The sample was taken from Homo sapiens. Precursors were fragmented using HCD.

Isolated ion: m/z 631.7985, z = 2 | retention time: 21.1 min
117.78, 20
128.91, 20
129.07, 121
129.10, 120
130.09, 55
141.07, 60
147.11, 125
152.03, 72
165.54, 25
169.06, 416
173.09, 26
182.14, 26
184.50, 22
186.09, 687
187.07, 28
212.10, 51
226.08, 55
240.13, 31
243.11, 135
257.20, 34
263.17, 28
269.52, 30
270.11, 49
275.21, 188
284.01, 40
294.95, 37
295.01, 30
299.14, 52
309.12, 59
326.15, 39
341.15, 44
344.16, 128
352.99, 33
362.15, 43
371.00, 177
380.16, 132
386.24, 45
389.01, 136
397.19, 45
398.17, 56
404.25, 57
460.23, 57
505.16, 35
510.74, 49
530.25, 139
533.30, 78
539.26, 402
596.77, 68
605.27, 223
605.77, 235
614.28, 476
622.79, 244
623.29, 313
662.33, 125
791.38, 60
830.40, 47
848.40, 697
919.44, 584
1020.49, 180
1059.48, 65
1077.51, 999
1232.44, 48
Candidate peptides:
* GQGTAGEEEEKK	very strong
Mods: none; Monoisotopic mass: 1261.5786 Da; Mass error: +3.0 ppm; Intensity explained: 73%; Source protein: Density-regulated protein (DENR, O43583); Location: 83-94; Precursor neutral mass: 1261.582 Da; Stretches of unproven order: G1-Q2
What each peak is:
147.11  y1
275.21  y2
404.25  y3
533.30  y4
662.33  y5
791.38  y6
848.40  y7
919.44  y8
460.23  y8(2+)
1020.49  y9
510.74  y9(2+)
1077.51  y10
539.26  y10(2+)
186.09  b2
243.11  b3
344.16  b4
129.10  y1-18
130.09  y1-17
257.20  y2-18
386.24  y3-18
830.40  y7-18
530.25  y10-18(2+)
169.06  b2-17
226.08  b3-17
326.15  b4-18
397.19  b5-18
398.17  b5-17
622.79  prec-18(2+)
623.29  prec-17(2+)
129.07  int(AG)
173.09  int(TA)
187.07  int(GE)